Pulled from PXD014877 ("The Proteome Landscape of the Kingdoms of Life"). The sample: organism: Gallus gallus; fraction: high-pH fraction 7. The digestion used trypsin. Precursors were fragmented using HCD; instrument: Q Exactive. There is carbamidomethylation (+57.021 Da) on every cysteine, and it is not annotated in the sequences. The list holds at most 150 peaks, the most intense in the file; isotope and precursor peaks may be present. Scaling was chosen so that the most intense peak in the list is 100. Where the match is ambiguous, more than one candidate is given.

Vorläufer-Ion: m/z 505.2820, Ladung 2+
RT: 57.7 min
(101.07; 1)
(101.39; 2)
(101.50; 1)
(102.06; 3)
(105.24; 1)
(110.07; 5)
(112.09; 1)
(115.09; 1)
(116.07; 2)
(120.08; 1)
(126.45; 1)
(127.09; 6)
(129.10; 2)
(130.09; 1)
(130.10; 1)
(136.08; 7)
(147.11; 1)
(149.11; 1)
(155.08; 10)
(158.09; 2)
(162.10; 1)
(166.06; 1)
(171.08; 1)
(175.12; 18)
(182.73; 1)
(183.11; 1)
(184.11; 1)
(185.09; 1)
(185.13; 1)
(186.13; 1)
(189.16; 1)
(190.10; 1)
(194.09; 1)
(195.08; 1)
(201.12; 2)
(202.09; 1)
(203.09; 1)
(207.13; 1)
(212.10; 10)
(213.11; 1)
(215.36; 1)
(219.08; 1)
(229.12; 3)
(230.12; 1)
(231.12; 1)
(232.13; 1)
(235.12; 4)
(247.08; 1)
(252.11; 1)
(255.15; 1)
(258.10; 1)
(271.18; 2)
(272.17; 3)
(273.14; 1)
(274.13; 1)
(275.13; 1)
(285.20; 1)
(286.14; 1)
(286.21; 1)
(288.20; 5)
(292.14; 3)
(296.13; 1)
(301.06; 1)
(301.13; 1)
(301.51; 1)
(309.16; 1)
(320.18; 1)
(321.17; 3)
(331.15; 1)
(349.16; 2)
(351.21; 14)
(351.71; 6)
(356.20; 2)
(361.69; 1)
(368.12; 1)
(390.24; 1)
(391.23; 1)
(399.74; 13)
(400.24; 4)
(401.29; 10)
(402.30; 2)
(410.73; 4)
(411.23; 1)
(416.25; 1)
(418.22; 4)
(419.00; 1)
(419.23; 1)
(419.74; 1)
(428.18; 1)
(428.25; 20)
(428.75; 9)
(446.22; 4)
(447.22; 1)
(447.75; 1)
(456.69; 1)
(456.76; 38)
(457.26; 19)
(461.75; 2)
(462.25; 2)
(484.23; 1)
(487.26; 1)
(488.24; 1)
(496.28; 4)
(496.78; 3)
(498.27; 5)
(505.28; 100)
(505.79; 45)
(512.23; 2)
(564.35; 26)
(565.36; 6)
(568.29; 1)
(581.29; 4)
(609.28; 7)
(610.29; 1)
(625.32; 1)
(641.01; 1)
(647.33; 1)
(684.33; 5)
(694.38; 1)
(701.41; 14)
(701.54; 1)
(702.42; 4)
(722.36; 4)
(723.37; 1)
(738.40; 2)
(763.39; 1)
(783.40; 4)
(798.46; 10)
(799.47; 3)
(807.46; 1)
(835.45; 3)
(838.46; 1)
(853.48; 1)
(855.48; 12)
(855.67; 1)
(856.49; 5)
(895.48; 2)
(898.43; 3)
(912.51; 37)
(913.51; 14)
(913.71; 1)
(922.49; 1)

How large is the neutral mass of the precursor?
That works out to 1008.549 Da: (m/z − 1.00728) × 2.

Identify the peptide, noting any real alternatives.
1. PGGPHYILR: 99%

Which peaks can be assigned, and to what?
505.28 [p 2+]; 505.79 [p 2+ iso1]; 456.76 [y8 2+]; 912.51 [y8]; 564.35 [y4]; 428.25 [y7 2+]; 457.26 [y8 2+ iso1]; 175.12 [y1]; 701.41 [y5]; 913.51 [y8 iso1]; 351.21 [y5 2+]; 399.74 [y6 2+]; 855.48 [y7]; 212.10 [b3]; 155.08 [b2]; 401.29 [y3]; 798.46 [y6]; 428.75 [y7 2+ iso1]; 136.08 [imm(Y)]; 609.28 [b6]; 565.36 [y4 iso1]; 351.71 [y5 2+ iso1]; 127.09 [a2]; 856.49 [y7 iso1]; 288.20 [y2]; 110.07 [imm(H)]; 722.36 [b7]; 235.12 [internal PH]; 446.22 [b5]; 418.22 [b8 2+]; 400.24 [y6 2+ iso1]; 496.28 [p-H2O 2+]; 702.42 [y5 iso1]; 581.29 [a6]; 799.47 [y6 iso1]; 496.78 [p-H2O 2+ iso1]; 835.45 [b8]; 292.14 [internal GPH]; 158.09 [y1-NH3]; 271.18 [y2-NH3]; 895.48 [y8-NH3]; 349.16 [internal GGPH]; 309.16 [b4]; 610.29 [b6 iso1]; 112.09 [imm(R-NH3)]; 184.11 [a3]; 301.13 [internal HY]; 838.46 [y7-NH3]; 807.46 [a8]; 207.13 [internal PH-CO]; 447.22 [b5 iso1]; 390.24 [internal YIL]; 723.37 [b7 iso1]; 361.69 [b7 2+]; 194.09 [b3-H2O]; 213.11 [b3 iso1]; 273.14 [internal HY-CO]